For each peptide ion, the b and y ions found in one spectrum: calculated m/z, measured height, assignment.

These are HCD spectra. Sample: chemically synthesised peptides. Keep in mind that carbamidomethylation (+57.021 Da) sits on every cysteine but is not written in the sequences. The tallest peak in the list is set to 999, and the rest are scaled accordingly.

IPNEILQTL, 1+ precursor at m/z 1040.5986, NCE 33
132.102 (20) <y1>
211.144 (50) <b2>
325.187 (90) <b3>
361.208 (20) <y3>
454.230 (999) <b4>
567.314 (470) <b5>
680.398 (100) <b6>
808.456 (40) <b7>
909.504 (20) <b8>
927.515 (20) <y8>

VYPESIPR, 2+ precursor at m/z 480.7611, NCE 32
175.119 (20) <y1>
263.139 (70) <b2>
272.172 (70) <y2>
349.695 (999) <y6^2>
385.256 (30) <y3>
431.227 (40) <y7^2>
472.288 (470) <y4>
601.330 (330) <y5>
698.383 (869) <y6>
861.446 (10) <y7>

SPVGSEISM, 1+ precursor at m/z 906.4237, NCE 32
150.058 (40) <y1>
185.092 (343) <b2>
237.090 (272) <y2>
284.160 (424) <b3>
341.182 (585) <b4>
350.174 (151) <y3>
428.214 (282) <b5>
557.257 (999) <b6>
670.341 (444) <b7>
757.373 (111) <b8>
819.392 (71) <y8>

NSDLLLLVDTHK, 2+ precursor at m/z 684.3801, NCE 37
147.113 (80) <y1>
202.082 (999) <b2>
284.172 (430) <y2>
317.109 (889) <b3>
385.219 (450) <y3>
430.193 (350) <b4>
500.246 (340) <y4>
543.277 (110) <b5>
599.315 (320) <y5>
656.361 (30) <b6>
712.399 (470) <y6>
825.483 (519) <y7>
938.567 (240) <y8>
1051.651 (70) <y9>
1166.678 (50) <y10>

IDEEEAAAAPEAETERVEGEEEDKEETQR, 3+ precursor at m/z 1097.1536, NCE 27
229.118 (111) <b2>
358.161 (111) <b3>
487.203 (111) <b4>
616.246 (111) <b5>
687.283 (148) <b6>
758.320 (148) <b7>
790.405 (111) <y6>
829.357 (185) <b8>
900.395 (148) <b9>
1082.485 (74) <y18^2>
1195.533 (999) <y20^2>
1197.527 (37) <b12>
1231.052 (555) <y21^2>
1266.570 (481) <y22^2>
1302.089 (333) <y23^2>
1337.607 (222) <y24^2>
1402.129 (111) <y25^2>

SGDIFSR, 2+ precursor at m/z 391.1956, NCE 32
145.061 (210) <b2>
175.119 (300) <y1>
260.088 (120) <b3>
261.655 (20) <y4^2>
262.151 (230) <y2>
409.219 (999) <y3>
522.303 (330) <y4>

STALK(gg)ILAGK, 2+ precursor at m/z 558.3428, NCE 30
147.113 (260) <y1>
189.087 (470) <b2>
204.134 (669) <y2>
260.124 (350) <b3>
275.171 (749) <y3>
372.242 (60) <y6^2>
373.208 (120) <b4>
388.255 (480) <y4>
428.784 (340) <y7^2>
464.303 (789) <y8^2>
485.290 (40) <b9^2>
501.340 (849) <y5>
514.827 (170) <y9^2>
615.346 (180) <b5>
728.430 (160) <b6>
743.477 (989) <y6>
841.514 (130) <b7>
856.561 (609) <y7>
912.551 (140) <b8>
927.599 (999) <y8>

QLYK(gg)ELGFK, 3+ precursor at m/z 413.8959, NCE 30
147.113 (490) <y1>
232.647 (40) <y4^2>
242.150 (70) <b2>
294.181 (240) <y2>
351.203 (999) <y3>
405.213 (70) <b3>
418.237 (50) <y6^2>
464.287 (599) <y4>
499.769 (100) <y7^2>
556.311 (20) <y8^2>
593.329 (410) <y5>
835.467 (60) <y6>
998.531 (20) <y7>